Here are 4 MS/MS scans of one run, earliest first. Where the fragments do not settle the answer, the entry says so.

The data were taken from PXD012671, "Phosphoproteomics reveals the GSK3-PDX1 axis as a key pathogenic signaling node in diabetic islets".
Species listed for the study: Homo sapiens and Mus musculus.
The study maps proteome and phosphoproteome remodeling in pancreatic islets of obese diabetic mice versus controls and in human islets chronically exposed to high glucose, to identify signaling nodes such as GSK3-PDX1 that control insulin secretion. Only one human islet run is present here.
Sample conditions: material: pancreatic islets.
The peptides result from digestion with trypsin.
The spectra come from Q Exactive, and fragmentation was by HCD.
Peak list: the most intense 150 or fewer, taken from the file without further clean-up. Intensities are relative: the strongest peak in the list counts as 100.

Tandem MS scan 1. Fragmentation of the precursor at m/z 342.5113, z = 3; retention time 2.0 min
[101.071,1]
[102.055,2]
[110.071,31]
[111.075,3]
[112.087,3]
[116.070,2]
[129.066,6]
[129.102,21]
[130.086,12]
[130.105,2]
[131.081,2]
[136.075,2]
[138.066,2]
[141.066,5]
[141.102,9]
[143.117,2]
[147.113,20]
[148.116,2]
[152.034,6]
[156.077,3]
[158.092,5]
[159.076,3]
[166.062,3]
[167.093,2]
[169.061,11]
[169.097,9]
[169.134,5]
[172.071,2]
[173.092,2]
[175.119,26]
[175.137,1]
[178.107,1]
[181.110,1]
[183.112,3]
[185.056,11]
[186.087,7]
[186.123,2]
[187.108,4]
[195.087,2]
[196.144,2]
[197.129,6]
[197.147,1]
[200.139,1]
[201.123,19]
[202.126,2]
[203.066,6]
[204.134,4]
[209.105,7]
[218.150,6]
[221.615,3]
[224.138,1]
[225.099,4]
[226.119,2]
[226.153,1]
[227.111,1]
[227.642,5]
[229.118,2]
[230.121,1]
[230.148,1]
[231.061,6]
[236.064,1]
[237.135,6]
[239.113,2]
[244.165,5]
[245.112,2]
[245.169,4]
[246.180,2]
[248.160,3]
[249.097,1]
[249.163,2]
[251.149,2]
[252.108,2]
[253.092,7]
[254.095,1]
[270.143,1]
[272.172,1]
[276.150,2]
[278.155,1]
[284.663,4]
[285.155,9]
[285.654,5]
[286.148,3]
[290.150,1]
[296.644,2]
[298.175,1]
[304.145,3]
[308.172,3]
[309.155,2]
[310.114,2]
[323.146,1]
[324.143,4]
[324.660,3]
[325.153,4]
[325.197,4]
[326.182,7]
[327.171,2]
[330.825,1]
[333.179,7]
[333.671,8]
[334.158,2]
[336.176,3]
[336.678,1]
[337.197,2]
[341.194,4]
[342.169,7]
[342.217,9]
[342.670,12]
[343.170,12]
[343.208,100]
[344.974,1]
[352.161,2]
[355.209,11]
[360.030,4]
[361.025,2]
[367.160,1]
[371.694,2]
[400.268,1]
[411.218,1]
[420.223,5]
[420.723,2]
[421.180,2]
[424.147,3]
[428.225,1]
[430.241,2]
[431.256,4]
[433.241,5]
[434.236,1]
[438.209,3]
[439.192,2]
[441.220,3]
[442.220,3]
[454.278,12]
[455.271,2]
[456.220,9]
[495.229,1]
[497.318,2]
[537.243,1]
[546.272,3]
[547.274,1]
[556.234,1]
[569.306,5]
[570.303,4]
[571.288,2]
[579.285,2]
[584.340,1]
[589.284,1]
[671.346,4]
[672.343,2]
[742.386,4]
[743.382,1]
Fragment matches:
immonium Q: 101.071
immonium H: 110.071
immonium H 13C: 111.075
y2-17^2+: 116.070
y1-18: 129.102
y1-17: 130.086
y1-18 13C: 130.105
y1: 147.113
y1 13C: 148.116
a2: 158.092
b2-17: 169.061
b2: 186.087
y2-18: 230.148
y2: 248.160
int PAT: 270.143
b6^2+: 296.644
int HGQ: 323.146
b7^2+: 325.153
y6-18^2+: 327.171
y6^2+: 336.176
y6^2+ 13C: 336.678
y7^2+: 371.694
y8-18^2+: 411.218
y8^2+: 420.223
y8^2+ 13C: 420.723
y4: 433.241
y6: 671.346
y7: 742.386
Match: GQPATHGQTK isolated at M+1
Confidence: 0.99

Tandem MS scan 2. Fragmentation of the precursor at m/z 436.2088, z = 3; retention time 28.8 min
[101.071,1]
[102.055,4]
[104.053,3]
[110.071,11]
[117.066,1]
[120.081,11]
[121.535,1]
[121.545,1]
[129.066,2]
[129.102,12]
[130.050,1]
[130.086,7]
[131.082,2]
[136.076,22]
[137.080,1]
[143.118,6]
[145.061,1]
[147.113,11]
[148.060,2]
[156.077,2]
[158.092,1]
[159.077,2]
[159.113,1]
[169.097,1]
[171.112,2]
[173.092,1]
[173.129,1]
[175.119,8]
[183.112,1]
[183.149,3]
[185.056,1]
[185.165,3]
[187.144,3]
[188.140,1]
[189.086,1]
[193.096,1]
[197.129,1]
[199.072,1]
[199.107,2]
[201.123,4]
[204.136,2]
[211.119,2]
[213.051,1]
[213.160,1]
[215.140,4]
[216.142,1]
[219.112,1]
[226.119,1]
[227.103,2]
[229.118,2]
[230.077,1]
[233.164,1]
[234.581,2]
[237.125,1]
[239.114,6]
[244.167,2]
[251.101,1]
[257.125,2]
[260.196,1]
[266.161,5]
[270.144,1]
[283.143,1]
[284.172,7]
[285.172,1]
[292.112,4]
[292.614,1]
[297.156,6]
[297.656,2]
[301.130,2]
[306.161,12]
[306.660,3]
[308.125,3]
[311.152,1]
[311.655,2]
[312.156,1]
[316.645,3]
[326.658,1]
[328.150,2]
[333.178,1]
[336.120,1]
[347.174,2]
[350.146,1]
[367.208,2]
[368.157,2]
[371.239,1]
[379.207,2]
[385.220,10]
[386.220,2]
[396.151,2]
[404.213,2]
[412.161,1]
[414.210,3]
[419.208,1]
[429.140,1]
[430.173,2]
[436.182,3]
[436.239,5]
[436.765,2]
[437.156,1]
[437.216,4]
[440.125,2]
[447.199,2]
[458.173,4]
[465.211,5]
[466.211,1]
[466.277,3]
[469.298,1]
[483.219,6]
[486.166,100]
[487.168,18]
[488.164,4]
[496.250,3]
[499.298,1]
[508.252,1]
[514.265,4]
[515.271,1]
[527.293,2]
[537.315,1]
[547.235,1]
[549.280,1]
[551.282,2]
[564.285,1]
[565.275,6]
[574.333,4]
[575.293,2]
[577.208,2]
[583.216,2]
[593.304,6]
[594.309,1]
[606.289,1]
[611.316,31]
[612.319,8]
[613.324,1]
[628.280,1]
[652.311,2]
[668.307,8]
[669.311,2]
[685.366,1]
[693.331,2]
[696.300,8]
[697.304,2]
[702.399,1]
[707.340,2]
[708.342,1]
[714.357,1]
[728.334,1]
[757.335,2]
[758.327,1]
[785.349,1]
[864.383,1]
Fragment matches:
immonium E: 102.055
immonium M: 104.053
immonium H: 110.071
int SG-28: 117.066
y1-18: 129.102
y1-17: 130.086
int SG: 145.061
y1: 147.113
int D[Dehydrated]S: 185.056
int PE-28: 199.107
int TH-28: 211.119
int PE: 227.103
int TH: 239.114
y2-18: 266.161
y2: 284.172
y2 13C: 285.172
y5-18^2+: 297.156
y5-18^2+ 13C: 297.656
y5^2+: 306.161
y5^2+ 13C: 306.660
int PET: 328.150
int ETH-18: 350.146
y3-18: 367.208
int ETH: 368.157
y3: 385.220
y3 13C: 386.220
b4: 429.140
int PD[Dehydrated]SGP: 436.182
a5: 458.173
int PETH: 465.211
int PETH 13C: 466.211
b5: 486.166
b5 13C: 487.168
y4-18: 496.250
y4: 514.265
y4 13C: 515.271
b6: 583.216
y5-18: 593.304
y5-18 13C: 594.309
y5: 611.316
y5 13C: 612.319
y5 13C2: 613.324
a7: 668.307
a7 13C: 669.311
b7: 696.300
b7 13C: 697.304
Match: M[Oxidation]PD[Dehydrated]SGPLPETHK
Confidence: 0.50
Competing matches: M[Oxidation]PDS[Dehydrated]GPLPETHK [0.15]; MP[Oxidation]D[Dehydrated]SGPLPETHK [0.15]; MPD[Dehydrated]SGP[Oxidation]LPETHK [0.05]; anything else [0.15]

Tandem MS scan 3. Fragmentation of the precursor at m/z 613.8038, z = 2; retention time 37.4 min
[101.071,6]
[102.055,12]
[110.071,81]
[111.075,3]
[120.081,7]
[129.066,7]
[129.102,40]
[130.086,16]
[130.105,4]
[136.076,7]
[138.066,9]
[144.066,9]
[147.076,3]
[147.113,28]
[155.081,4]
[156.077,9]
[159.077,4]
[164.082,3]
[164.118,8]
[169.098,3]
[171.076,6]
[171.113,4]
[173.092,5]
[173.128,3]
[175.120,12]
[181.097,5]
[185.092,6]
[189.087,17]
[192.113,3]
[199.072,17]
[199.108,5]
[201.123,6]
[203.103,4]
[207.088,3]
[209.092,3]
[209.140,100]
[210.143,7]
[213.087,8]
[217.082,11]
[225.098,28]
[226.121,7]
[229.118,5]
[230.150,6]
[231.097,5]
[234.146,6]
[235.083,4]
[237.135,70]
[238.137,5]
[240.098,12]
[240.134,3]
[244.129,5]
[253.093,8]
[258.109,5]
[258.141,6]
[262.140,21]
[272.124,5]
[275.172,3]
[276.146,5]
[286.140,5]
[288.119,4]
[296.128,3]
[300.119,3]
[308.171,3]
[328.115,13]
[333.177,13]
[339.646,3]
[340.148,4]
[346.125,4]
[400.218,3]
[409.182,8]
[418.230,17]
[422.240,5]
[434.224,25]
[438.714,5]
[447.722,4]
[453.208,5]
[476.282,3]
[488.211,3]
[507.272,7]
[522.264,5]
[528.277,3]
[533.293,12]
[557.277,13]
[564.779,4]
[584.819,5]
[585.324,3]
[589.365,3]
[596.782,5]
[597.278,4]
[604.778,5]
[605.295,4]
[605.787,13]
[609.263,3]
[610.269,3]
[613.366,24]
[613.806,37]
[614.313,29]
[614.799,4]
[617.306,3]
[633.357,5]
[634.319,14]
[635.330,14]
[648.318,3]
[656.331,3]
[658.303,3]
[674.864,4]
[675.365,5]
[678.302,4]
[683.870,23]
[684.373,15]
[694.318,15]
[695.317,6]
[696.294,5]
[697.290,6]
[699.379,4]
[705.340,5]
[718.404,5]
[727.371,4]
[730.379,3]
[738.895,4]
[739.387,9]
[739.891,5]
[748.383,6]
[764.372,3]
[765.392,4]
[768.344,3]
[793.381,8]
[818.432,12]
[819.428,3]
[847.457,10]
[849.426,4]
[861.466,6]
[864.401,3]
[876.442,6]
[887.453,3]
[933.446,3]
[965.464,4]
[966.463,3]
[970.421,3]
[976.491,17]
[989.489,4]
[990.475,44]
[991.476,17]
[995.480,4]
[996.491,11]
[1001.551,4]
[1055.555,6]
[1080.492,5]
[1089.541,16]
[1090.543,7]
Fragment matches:
immonium H: 110.071
immonium H 13C: 111.075
y1-18: 129.102
y1-17: 130.086
y1-18 13C: 130.105
y1: 147.113
int TA-18: 155.081
int LG: 171.113
int TA: 173.092
int VT-28: 173.128
int VT: 201.123
a2: 209.140
a2 13C: 210.143
int DL: 229.118
b2: 237.135
b2 13C: 238.137
y2-18: 244.129
y2: 262.140
int VGD: 272.124
b3-18: 276.146
int GDL: 286.140
int TAD: 288.119
y3: 333.177
b4: 409.182
y4: 434.224
b9-18^2+: 438.714
b9^2+: 447.722
b5: 522.264
y5: 533.293
prec-17^2+: 605.295
prec^2+: 613.806
prec^2+ 13C: 614.313
y6: 648.318
b7: 694.318
b7 13C: 695.317
y7: 705.340
a8: 765.392
b8: 793.381
y8: 818.432
y8 13C: 819.428
y9: 933.446
b10: 965.464
b10 13C: 966.463
y10: 990.475
y10 13C: 991.476
b11: 1080.492
y11: 1089.541
y11 13C: 1090.543
Match: HVGDLGN[Deamidated]VTADK
Confidence: 0.98

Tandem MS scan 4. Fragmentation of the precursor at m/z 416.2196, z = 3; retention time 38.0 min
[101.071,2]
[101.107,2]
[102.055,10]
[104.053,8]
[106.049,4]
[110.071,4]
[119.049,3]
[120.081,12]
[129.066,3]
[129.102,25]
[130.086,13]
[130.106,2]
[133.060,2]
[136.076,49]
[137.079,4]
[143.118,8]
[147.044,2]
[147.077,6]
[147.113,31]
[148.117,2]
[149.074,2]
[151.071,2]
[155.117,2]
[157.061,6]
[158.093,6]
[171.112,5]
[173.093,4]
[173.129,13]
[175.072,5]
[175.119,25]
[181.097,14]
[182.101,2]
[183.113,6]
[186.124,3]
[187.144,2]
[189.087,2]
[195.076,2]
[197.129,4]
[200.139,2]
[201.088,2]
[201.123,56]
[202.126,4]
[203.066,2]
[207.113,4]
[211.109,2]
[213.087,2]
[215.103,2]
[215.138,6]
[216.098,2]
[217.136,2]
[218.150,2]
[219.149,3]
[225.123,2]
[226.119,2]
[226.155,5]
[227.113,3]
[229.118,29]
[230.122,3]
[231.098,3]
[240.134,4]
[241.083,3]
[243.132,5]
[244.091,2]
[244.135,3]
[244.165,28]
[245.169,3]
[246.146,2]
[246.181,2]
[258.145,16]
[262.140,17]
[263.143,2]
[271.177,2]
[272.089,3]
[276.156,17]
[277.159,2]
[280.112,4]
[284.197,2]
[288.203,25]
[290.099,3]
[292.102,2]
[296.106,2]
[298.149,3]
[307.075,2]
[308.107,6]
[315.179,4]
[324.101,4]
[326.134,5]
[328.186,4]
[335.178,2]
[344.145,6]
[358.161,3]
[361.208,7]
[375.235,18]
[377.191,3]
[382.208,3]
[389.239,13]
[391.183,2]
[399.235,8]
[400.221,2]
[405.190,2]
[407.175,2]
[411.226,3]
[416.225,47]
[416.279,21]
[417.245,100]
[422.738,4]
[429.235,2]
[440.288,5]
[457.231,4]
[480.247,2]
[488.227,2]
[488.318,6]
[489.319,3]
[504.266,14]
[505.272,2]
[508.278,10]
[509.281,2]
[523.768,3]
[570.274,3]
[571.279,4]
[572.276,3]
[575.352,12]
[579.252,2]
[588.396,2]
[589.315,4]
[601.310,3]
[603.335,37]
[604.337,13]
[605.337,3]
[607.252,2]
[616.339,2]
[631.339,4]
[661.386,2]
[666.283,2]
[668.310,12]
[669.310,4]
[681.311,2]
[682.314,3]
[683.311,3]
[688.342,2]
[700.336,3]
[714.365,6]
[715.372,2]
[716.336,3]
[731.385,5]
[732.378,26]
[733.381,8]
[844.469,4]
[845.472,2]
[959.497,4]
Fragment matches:
immonium K: 101.107
immonium H: 110.071
y1-18: 129.102
y1-17: 130.086
y1-18 13C: 130.106
y1: 147.113
y1 13C: 148.117
a2: 173.129
b2-18: 183.113
b2: 201.123
b2 13C: 202.126
y2-18: 226.155
y2: 244.165
y2 13C: 245.169
int SSD-18: 272.089
int SSD: 290.099
int DLD[Dehydrated]: 326.134
int LD[Dehydrated]GH: 405.190
y8^2+: 422.738
y4: 440.288
y9^2+: 480.247
y10^2+: 523.768
y7-17: 714.365
y7-17 13C: 715.372
y7: 731.385
y8: 844.469
y8 13C: 845.472
y9: 959.497
Match: ISSDLD[Dehydrated]GHPVPK
Confidence: 0.85
Competing matches: anything else [0.15]